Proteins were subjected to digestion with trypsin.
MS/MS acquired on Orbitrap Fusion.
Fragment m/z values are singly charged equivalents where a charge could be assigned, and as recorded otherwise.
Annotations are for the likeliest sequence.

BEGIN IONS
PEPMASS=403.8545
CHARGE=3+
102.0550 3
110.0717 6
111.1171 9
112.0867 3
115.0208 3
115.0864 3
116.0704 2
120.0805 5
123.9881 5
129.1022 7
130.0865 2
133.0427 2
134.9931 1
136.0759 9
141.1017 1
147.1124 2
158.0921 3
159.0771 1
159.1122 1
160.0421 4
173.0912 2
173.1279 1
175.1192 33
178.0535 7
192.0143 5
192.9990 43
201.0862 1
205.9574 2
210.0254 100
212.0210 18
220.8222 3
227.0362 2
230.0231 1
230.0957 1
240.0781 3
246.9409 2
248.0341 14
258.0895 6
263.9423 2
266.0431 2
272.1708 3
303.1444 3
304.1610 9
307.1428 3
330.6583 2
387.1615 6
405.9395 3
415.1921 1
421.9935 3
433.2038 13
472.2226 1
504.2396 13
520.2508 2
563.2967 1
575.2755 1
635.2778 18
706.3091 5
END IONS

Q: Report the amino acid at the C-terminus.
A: It is arginine (R).

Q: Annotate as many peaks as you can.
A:
Imm-E	102.06
Imm-R-NH3	112.09
Imm-Y	136.08
y(1)-NH3	158.09
y(1)	175.12
b(2)-NH3	303.14
y(2)	304.16
y(3)-H2O	415.19
y(3)	433.20
y(4)	504.24
b(4)	520.25
y(5)	575.28
b(5)	635.28
b(6)	706.31

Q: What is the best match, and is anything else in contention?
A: YRAEDAAEER
How sure: very strong
Next best: n/a